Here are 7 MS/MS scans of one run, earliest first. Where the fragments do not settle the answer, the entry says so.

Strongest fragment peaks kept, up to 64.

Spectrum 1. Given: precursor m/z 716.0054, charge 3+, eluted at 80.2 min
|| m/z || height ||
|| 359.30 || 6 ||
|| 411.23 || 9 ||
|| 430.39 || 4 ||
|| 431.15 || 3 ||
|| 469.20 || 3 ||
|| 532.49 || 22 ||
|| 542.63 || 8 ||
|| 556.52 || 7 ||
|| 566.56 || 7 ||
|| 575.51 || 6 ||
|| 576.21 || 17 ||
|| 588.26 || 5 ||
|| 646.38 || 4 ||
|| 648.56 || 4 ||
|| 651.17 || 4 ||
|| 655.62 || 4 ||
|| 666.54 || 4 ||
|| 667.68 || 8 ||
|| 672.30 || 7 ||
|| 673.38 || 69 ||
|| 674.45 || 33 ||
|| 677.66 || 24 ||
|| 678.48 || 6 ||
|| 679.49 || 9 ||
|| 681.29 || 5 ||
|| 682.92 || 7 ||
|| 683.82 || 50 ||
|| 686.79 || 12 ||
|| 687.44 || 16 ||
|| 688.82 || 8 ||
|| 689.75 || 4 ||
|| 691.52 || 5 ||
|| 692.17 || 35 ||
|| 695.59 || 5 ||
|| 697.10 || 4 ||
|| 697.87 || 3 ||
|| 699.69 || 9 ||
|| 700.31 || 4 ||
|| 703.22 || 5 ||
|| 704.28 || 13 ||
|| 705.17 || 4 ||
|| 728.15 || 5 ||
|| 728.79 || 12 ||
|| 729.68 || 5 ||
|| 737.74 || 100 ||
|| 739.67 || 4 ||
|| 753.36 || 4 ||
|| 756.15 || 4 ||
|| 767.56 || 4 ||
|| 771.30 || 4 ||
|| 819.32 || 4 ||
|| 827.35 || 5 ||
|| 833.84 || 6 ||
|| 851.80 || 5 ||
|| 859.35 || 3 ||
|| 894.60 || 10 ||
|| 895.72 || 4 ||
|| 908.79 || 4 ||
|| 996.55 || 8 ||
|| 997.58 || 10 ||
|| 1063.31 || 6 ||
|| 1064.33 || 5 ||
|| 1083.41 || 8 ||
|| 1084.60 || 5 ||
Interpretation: (tmt)-SGDLAPPESPSS(ph)PGQASPR
Confidence: 0.55
Not ruled out: (tmt)-SGDLAPPESPSSPGQAS(ph)PR (prob. 0.20); (tmt)-SGDLAPPESPS(ph)SPGQASPR (prob. 0.10)
Ion assignments (best match): 737.74 [y14²⁺], 673.38 [b5], 683.82 [precursor-H3PO4³⁺], 674.45 [b5 isotope], 532.49 [y10²⁺], 576.21 [y11²⁺], 728.79 [y14-NH3²⁺ or y14-H2O²⁺], 894.60 [b16²⁺], 996.55 [b8], 688.82 [y13²⁺], 1083.41 [b9], 359.30 [y3], 1084.60 [b9 isotope], 430.39 [y4]

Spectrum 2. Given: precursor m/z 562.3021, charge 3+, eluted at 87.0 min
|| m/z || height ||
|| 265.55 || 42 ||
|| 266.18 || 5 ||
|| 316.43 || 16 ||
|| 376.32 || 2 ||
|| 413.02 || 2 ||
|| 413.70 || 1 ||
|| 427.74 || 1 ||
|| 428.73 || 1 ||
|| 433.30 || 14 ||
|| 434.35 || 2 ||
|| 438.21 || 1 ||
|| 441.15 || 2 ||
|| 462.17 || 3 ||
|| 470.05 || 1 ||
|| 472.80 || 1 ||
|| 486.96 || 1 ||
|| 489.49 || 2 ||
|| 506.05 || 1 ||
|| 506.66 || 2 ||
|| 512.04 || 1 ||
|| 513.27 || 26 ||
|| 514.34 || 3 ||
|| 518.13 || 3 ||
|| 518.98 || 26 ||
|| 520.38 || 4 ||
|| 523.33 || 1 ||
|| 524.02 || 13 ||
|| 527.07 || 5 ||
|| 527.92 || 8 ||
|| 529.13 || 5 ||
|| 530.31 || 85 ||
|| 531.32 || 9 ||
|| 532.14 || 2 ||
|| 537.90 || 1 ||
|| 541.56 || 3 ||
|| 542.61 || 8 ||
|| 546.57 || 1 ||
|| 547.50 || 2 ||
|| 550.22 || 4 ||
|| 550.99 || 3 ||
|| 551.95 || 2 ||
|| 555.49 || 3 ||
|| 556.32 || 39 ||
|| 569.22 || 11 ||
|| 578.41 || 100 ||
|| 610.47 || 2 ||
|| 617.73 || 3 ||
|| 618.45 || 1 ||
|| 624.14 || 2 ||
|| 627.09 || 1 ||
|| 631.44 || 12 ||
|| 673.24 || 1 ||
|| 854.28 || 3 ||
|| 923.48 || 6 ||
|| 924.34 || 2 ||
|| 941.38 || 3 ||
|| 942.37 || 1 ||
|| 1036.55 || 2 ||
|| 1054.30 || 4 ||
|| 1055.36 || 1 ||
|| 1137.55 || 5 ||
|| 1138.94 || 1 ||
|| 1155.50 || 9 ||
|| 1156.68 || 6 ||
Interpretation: (tmt)-TVS(ph)QESLTPGK(tmt)
Confidence: 0.85
Not ruled out: (tmt)-T(ph)VSQESLTPGK(tmt) (prob. 0.10)
Ion assignments (best match): 578.41 [b8²⁺], 530.31 [y3], 265.55 [y3²⁺], 556.32 [precursor-H2O³⁺], 518.98 [b7-H2O²⁺], 513.27 [y3-NH3], 316.43 [y4²⁺], 433.30 [y2], 631.44 [y4], 569.22 [a3 or b8-H2O²⁺], 1155.50 [b8], 531.32 [y3 isotope], 527.92 [b7²⁺], 1156.68 [b8 isotope], 1137.55 [b8-H2O], 854.28 [b5], 617.73 [b9-H2O²⁺], 462.17 [b6-H2O²⁺], 941.38 [b6], 514.34 [y3-NH3 isotope], 376.32 [y1], 434.35 [y2 isotope], 942.37 [b6 isotope]

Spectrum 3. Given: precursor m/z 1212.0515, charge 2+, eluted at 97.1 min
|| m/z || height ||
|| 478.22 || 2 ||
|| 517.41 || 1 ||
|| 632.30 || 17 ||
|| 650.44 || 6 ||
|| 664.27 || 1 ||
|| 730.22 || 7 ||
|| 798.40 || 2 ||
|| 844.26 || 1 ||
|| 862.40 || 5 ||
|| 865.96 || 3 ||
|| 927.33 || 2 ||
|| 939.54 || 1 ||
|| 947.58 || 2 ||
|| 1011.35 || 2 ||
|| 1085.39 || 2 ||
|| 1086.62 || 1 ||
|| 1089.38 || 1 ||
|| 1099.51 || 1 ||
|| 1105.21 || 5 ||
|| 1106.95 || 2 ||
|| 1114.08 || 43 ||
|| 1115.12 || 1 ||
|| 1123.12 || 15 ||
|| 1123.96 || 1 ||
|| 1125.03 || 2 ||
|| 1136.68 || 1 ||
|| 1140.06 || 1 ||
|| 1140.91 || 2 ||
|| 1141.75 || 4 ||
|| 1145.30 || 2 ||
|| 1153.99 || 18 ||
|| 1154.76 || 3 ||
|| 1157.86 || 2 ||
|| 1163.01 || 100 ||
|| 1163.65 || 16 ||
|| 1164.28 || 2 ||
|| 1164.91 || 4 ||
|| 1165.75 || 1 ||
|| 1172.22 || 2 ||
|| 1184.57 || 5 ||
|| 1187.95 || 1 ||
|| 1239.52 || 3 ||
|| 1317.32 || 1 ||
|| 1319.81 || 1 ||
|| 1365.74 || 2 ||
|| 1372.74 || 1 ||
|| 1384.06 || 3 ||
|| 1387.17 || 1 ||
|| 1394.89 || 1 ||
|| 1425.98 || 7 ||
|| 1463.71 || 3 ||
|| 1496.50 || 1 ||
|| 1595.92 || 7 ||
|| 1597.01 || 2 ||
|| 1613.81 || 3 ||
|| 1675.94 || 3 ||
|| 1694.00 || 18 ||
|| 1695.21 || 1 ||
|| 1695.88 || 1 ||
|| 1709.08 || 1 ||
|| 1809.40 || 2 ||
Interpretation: (tmt)-SMS(ph)DPK(tmt)PLS(ph)PTADESSR
Confidence: 0.65
Not ruled out: (tmt)-S(ph)MSDPK(tmt)PLS(ph)PTADESSR (prob. 0.30)
Ion assignments (best match): 1163.01 [precursor-H3PO4²⁺], 1694.00 [y13], 632.30 [b4-H3PO4], 730.22 [b4], 1595.92 [y13-H3PO4], 1184.57 [b6], 862.40 [y8], 1463.71 [b9-H3PO4], 1239.52 [y11], 1675.94 [y13-H2O], 478.22 [y4], 798.40 [y13-H3PO4²⁺], 1597.01 [y13-H3PO4 isotope], 1086.62 [b6-H3PO4], 664.27 [y6], 517.41 [b3-H3PO4]

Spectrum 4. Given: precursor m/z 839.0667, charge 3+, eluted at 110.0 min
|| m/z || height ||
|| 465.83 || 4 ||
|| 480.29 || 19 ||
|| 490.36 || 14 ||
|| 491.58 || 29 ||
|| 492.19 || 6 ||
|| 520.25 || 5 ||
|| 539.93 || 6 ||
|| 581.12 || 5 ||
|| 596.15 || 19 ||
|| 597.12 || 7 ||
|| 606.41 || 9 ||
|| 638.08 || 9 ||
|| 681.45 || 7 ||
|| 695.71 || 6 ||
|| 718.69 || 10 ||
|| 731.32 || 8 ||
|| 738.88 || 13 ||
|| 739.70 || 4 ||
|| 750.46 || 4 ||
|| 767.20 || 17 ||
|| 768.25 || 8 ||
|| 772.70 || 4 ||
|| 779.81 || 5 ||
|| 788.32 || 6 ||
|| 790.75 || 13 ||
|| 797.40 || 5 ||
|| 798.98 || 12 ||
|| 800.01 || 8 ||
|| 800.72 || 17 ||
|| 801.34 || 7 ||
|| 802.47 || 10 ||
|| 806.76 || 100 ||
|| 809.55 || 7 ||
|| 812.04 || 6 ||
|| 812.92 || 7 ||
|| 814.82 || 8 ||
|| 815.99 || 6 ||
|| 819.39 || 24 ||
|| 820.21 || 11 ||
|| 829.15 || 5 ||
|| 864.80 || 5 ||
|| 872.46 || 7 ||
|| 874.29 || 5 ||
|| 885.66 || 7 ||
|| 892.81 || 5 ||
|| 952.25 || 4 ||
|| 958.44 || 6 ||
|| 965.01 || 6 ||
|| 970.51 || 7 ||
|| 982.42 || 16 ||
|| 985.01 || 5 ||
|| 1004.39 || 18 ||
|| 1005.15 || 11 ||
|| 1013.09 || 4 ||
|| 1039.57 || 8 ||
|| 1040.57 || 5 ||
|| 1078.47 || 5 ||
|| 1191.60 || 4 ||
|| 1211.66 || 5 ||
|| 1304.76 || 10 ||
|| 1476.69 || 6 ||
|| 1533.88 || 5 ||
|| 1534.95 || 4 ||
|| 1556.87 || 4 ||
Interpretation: (tmt)-HISS(ph)SQELLGDGPPGPGSPMSR
Confidence: 0.40
Not ruled out: (tmt)-HISSS(ph)QELLGDGPPGPGSPMSR (prob. 0.35); (tmt)-HIS(ph)SSQELLGDGPPGPGSPMSR (prob. 0.25)
Ion assignments (best match): 806.76 [precursor-H3PO4³⁺], 480.29 [b2], 596.15 [b8²⁺], 1004.39 [b18-H2O²⁺], 767.20 [b13-H3PO4²⁺ or b12²⁺], 982.42 [y10], 490.36 [y4], 738.88 [b11²⁺], 1304.76 [b9], 718.69 [b12-H3PO4²⁺], 606.41 [y13²⁺], 1039.57 [y11], 731.32 [y7], 681.45 [b10²⁺], 539.93 [b7²⁺], 788.32 [y8], 1476.69 [b11], 1040.57 [y11 isotope], 1533.88 [b12], 1211.66 [y13], 520.25 [y11²⁺], 1191.60 [b8], 1534.95 [b12 isotope], 1013.09 [b19-H3PO4²⁺]

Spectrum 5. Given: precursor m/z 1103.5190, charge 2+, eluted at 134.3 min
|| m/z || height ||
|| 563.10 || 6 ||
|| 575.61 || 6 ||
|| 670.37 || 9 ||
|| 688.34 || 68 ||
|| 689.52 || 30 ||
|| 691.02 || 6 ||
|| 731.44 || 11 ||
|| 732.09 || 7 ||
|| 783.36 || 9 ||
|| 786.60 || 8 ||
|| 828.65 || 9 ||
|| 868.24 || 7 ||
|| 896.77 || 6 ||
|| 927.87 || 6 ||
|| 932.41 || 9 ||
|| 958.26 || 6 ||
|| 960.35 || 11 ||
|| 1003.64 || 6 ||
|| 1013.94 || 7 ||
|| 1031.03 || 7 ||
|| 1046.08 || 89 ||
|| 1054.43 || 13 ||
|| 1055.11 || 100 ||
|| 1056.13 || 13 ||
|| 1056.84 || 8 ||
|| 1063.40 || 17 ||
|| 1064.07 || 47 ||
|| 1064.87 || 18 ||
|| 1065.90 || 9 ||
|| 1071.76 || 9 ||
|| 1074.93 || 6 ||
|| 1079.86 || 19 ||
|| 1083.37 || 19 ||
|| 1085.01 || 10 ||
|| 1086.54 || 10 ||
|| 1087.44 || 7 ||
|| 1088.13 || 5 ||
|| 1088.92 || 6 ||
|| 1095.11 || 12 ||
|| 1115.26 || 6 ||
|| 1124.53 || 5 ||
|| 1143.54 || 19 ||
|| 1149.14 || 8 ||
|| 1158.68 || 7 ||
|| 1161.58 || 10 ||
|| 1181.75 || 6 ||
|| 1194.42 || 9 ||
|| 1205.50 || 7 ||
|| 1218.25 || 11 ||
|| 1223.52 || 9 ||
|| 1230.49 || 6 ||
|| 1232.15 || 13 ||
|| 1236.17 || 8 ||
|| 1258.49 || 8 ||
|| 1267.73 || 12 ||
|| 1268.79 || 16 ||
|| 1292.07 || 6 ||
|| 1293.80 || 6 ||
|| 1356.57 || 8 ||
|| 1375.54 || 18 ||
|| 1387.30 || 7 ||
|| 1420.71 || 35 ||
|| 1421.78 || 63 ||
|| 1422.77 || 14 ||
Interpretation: (tmt)-GAC(cam)ST(ph)PEMPQFESVK(tmt)
Confidence: 0.40
Not ruled out: (tmt)-GAC(cam)S(ph)TPEMPQFESVK(tmt) (prob. 0.35); (tmt)-GAC(cam)STPEMPQFES(ph)VK(tmt) (prob. 0.10)
Ion assignments (best match): 688.34 [b5-H3PO4], 1420.71 [y10], 689.52 [b5-H3PO4 isotope], 1143.54 [b8], 1063.40 [y7], 1054.43 [precursor-H3PO4²⁺], 1194.42 [y8]

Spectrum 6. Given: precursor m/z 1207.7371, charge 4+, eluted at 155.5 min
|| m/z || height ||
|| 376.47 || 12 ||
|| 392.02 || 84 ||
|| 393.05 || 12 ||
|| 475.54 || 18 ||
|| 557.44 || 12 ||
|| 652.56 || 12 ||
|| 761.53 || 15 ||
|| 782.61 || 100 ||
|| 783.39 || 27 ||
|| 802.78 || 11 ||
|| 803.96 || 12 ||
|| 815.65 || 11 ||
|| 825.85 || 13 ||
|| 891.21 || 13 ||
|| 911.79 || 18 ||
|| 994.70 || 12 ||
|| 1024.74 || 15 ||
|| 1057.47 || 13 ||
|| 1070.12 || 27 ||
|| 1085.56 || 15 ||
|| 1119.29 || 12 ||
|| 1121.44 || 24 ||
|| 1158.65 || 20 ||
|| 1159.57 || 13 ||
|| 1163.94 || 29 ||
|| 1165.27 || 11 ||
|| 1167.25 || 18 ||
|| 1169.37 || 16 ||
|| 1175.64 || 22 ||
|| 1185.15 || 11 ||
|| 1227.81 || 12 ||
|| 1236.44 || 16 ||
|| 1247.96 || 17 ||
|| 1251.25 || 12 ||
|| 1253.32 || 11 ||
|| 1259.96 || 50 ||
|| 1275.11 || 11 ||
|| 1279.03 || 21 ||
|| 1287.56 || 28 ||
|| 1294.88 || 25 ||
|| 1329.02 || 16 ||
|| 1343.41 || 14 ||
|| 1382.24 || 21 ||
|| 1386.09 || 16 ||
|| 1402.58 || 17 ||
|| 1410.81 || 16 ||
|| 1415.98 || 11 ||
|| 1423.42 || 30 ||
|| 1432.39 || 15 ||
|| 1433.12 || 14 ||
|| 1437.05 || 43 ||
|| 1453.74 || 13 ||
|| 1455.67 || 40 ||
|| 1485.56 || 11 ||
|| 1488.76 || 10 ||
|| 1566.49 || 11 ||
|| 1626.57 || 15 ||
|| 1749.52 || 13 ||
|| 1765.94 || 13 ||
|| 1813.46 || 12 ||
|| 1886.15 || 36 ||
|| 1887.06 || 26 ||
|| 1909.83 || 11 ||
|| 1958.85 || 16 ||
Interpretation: (tmt)-K(tmt)EDSDEDEDEEDEDDS(ph)DEDEDDEEEDEFEPPIVK(tmt)
Confidence: 0.75
Not ruled out: (tmt)-K(tmt)EDS(ph)DEDEDEEDEDDSDEDEDDEEEDEFEPPIVK(tmt) (prob. 0.15)
Ion assignments (best match): 782.61 [y5], 392.02 [y5²⁺], 1886.15 [b27²⁺], 1070.12 [b14²⁺], 475.54 [y2], 911.79 [y6], 761.53 [b9²⁺], 376.47 [y1]

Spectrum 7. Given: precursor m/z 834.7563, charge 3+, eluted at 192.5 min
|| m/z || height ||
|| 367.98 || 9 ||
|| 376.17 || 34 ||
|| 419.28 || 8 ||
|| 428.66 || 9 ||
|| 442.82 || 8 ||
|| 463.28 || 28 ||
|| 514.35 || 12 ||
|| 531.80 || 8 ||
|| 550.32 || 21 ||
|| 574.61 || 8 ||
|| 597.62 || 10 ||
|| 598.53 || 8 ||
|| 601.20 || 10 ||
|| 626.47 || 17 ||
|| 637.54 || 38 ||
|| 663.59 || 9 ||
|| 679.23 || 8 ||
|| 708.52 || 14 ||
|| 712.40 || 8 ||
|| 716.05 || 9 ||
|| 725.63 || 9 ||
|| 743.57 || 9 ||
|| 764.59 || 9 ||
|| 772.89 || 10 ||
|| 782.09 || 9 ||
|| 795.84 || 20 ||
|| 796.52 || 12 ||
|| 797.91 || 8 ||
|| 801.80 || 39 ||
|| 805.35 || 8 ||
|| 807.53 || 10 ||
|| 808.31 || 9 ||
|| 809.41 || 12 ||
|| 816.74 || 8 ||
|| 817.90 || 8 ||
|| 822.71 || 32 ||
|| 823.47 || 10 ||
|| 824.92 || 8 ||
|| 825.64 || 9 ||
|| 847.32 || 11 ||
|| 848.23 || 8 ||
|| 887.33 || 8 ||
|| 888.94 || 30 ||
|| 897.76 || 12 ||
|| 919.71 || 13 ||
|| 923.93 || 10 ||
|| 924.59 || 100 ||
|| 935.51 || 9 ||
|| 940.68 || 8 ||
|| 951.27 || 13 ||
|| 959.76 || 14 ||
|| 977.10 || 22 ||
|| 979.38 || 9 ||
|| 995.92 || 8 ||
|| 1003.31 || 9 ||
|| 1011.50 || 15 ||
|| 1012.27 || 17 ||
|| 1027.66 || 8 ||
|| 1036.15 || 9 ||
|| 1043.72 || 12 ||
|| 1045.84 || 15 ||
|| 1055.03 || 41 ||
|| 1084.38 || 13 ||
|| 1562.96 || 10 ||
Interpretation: (tmt)-SPPSGS(ph)QSLLEGIMTASSSK(tmt)
Confidence: 0.30
Not ruled out: (tmt)-SPPSGSQS(ph)LLEGIMTASSSK(tmt) (prob. 0.25); (tmt)-SPPS(ph)GSQSLLEGIMTASSSK(tmt) (prob. 0.20); (tmt)-S(ph)PPSGSQSLLEGIMTASSSK(tmt) (prob. 0.20)
Ion assignments (best match): 924.59 [y15²⁺], 1055.03 [b19-H2O²⁺], 801.80 [precursor-H3PO4³⁺], 637.54 [y4], 376.17 [y1], 888.94 [b15-H2O²⁺], 463.28 [y2], 977.10 [b17²⁺], 550.32 [y3], 1011.50 [b18-H2O²⁺], 708.52 [y5], 809.41 [y6], 847.32 [b14²⁺], 772.89 [b13-H2O²⁺], 782.09 [b13²⁺], 1036.15 [y18-H2O²⁺], 725.63 [b12²⁺], 995.92 [y18-H3PO4²⁺], 805.35 [b6-NH3], 940.68 [y7]

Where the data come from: Origin (species): Mus musculus. The study asks how striatal RasGRP1 contributes to L-DOPA-induced dyskinesia in a 6-hydroxydopamine lesioned mouse model of Parkinson disease. Striatum from wild type and RasGRP1 knockout mice treated with L-DOPA was analysed by TMT-labelled phosphoproteomics, with both genotypes multiplexed in each plex. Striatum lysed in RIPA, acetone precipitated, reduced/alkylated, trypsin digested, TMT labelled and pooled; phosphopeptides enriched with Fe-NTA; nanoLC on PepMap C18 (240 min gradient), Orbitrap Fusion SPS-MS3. Sample conditions: material: striatum; treatment: L-DOPA; extract: phosphopeptide enrichment (Fe-NTA). The peptides result from digestion with trypsin. Spectra from Orbitrap Fusion, fragmentation method CID. The fragment scans are low resolution (about ±0.5 m/z).